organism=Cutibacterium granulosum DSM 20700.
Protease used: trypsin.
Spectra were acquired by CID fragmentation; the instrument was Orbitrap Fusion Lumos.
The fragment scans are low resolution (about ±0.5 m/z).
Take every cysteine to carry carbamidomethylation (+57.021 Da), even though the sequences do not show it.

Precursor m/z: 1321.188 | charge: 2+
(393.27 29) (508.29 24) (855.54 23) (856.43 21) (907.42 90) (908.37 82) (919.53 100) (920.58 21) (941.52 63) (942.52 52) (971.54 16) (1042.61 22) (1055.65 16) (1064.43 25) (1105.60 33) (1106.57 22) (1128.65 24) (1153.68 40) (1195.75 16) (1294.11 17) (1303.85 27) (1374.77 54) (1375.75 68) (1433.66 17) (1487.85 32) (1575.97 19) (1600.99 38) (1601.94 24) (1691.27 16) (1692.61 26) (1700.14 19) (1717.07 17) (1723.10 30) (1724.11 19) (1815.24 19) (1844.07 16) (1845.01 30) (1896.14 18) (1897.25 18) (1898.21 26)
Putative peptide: no confident match